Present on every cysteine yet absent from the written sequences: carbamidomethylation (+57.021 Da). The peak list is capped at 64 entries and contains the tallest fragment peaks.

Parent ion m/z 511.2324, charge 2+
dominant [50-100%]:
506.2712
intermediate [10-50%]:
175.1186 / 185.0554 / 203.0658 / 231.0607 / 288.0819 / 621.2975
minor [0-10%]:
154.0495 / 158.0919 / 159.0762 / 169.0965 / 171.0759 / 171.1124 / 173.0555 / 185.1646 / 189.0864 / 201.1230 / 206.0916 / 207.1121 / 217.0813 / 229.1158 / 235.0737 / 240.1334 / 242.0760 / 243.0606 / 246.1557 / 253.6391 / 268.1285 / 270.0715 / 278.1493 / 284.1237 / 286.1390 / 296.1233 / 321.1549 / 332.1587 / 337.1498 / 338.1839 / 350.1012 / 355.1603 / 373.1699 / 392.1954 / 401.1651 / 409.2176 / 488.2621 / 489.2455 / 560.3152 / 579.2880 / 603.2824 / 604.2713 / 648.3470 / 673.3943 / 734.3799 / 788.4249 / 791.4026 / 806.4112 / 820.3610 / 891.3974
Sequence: DDGLDPAYR 0.99
Modified residues: none
Molecular formula: C43H64N12O17
Theoretical neutral mass: 1020.4512 Da
Share of listed intensity explained: 77%
Bond coverage: 7 of 8
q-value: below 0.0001
Observed mass: 1020.450 Da
Stretches of unproven order: none
Assigned peaks:
mz,ion
175.1186,y1 +R
338.1839,y2 +Y
409.2176,y3 +A
506.2712,y4 +P
253.6391,y4(2+)
621.2975,y5 +D
734.3799,y6 +L
791.4026,y7 +G
231.0607,b2 +DD
288.0819,b3 +G
401.1651,b4 +L
158.0919,y1-17
321.1549,y2-17
392.1954,y3-17
488.2621,y4-18
489.2455,y4-17
603.2824,y5-18
604.2713,y5-17
270.0715,b3-18
203.0658,a2
373.1699,a4
169.0965,int(PA)
171.1124,int(GL)
173.0555,int(DG)
201.1230,int(LD-28)
229.1158,int(LD)
284.1237,int(DPA)
286.1390,int(DGL)
332.1587,int(PAY)

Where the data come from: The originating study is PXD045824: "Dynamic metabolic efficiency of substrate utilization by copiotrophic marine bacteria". Species in the dataset: Alteromonas macleodii and Ruegeria pomeroyi DSS-3. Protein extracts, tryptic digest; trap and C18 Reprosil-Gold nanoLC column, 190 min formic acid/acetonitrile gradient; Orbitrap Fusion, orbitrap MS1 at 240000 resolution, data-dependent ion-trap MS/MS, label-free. Sample conditions: strain: DSS-3; material: cells; medium: acetate. The protein sample was treated with trypsin for digestion. Note that the instrument was Orbitrap Fusion.